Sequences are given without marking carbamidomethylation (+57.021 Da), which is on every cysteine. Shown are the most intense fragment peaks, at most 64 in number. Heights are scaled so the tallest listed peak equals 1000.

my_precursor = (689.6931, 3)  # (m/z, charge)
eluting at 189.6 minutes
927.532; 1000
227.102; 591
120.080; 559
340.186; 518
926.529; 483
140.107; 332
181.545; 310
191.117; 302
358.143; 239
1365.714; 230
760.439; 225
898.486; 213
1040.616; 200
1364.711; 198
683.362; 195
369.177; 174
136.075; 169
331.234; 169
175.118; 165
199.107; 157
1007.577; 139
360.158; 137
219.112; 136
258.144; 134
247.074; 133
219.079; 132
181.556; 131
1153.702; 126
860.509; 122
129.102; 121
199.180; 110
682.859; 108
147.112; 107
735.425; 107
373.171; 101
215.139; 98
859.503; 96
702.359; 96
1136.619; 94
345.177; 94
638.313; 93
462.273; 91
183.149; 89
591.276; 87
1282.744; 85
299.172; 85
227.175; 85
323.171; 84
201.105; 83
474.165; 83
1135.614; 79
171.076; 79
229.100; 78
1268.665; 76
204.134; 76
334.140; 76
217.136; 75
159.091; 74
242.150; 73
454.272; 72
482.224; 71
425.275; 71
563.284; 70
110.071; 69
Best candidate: AFDSGIIPMEFVNK[Propionyl]MK[Propionyl]K (prob. 0.75)
Measured neutral mass: 2066.057 Da
Fragment matches:
927.532; 1000 unassigned
227.102; 591 unassigned
120.080; 559 imm. F
340.186; 518 unassigned
926.529; 483 unassigned
140.107; 332 unassigned
181.545; 310 unassigned
191.117; 302 a2
358.143; 239 unassigned
1365.714; 230 unassigned
760.439; 225 y5
898.486; 213 unassigned
1040.616; 200 unassigned
1364.711; 198 unassigned
683.362; 195 unassigned
369.177; 174 unassigned
136.075; 169 unassigned
331.234; 169 y2
175.118; 165 unassigned
199.107; 157 unassigned
1007.577; 139 unassigned
360.158; 137 unassigned
219.112; 136 b2
258.144; 134 unassigned
247.074; 133 unassigned
219.079; 132 unassigned
181.556; 131 unassigned
1153.702; 126 unassigned
860.509; 122 unassigned
129.102; 121 y1-H2O
199.180; 110 unassigned
682.859; 108 unassigned
147.112; 107 y1
735.425; 107 unassigned
373.171; 101 unassigned
215.139; 98 unassigned
859.503; 96 y6
702.359; 96 unassigned
1136.619; 94 y8 isotope
345.177; 94 unassigned
638.313; 93 unassigned
462.273; 91 y3
183.149; 89 unassigned
591.276; 87 b6
1282.744; 85 unassigned
299.172; 85 unassigned
227.175; 85 unassigned
323.171; 84 unassigned
201.105; 83 unassigned
474.165; 83 unassigned
1135.614; 79 y8
171.076; 79 unassigned
229.100; 78 unassigned
1268.665; 76 unassigned
204.134; 76 unassigned
334.140; 76 b3
217.136; 75 unassigned
159.091; 74 unassigned
242.150; 73 unassigned
454.272; 72 unassigned
482.224; 71 unassigned
425.275; 71 unassigned
563.284; 70 a6
110.071; 69 unassigned

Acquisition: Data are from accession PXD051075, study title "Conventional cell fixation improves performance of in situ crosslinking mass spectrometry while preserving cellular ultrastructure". The study's record names Escherichia coli and Homo sapiens. Cleavage enzyme: trypsin. Measured on Orbitrap Eclipse (HCD).